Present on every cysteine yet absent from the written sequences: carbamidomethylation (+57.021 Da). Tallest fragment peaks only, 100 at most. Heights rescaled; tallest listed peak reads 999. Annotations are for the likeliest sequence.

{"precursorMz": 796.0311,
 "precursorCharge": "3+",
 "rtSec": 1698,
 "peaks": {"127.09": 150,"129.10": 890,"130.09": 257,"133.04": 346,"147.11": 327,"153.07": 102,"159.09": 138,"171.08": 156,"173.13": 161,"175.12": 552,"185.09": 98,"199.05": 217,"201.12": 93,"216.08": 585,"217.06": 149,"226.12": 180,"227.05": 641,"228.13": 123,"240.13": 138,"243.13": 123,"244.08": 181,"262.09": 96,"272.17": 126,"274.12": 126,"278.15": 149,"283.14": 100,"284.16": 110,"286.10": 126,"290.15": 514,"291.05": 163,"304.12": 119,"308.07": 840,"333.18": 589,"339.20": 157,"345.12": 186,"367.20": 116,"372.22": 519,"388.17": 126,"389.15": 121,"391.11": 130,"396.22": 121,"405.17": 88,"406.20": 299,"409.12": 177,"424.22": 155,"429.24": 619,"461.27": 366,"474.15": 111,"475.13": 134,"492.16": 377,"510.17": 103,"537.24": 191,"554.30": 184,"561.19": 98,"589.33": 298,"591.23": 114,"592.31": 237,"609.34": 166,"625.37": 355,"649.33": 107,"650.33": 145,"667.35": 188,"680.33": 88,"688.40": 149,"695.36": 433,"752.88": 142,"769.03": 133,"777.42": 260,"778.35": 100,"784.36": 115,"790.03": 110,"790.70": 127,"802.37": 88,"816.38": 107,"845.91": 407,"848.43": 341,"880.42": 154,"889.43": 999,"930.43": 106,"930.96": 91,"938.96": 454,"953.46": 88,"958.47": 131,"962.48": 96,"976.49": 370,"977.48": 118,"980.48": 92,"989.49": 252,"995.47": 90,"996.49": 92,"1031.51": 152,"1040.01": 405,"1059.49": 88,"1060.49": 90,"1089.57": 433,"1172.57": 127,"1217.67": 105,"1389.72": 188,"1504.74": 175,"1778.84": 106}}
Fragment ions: y1 +K = 147.11 | y3 +GE = 333.18 | y4 +K = 461.27 | y5 +Q = 589.33 | y6 +V = 688.40 | y7 +C = 848.43 | y8 +Q = 976.49 | y9 +L = 1089.57 | y10 +K = 1217.67 | y10++ = 609.34 | y12 +GD = 1389.72 | y12++ = 695.36 | y13 +D = 1504.74 | y13++ = 752.88 | y14++ +W = 845.91 | y15++ +S = 889.43 | y16++ +V = 938.96 | y17++ +T = 989.49 | y18++ +T = 1040.01 | b2 +CM(ox) = 308.07 | b3 +T = 409.12 | b4 +T = 510.17 | y1-H2O = 129.10 | y1-NH3 = 130.09 | y8-H2O = 958.47 | y15-H2O++ = 880.42 | y17-H2O++ = 980.48 | y18-NH3++ = 1031.51 | b2-CH4SO = 244.08 | b3-CH4SO = 345.12 | b3-H2O = 391.11 | b4-H2O = 492.16 | b5-H2O = 591.23 | a1 = 133.04 | parent-H2O+++ = 790.03 | internal TV-CO = 173.13 | internal TV = 201.12 | internal VQ = 228.13 | internal SW = 274.12 | internal QCV = 388.17 | internal SWD = 389.15 | imm W = 159.09
Potential peptides:
  CM(ox)TTVSWDGDKLQCVQKGEK	confident
Modified residues: oxidation on M2
Molecular formula: C98H160N28O35S3
Monoisotopic mass: 2385.0763 Da
Matched intensity: 53%
From protein: Retinol-binding protein 1 (RBP1, P09455)
Protein positions: 83-102
Order not fixed by the main ion series: C1-M2, G9-D10, G18-E19

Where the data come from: Derived from Homo sapiens. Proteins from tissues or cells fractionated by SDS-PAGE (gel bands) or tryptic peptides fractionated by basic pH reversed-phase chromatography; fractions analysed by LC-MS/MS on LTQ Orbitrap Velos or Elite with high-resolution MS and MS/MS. Recorded for this sample: clinical group: histologically normal; time: fetal; material: testis; extract: basic reversed-phase peptide fractionation; method: basic reversed-phase fractionation, LTQ Orbitrap Elite; fraction: 01. The digesting enzyme was trypsin. Fragmented using HCD.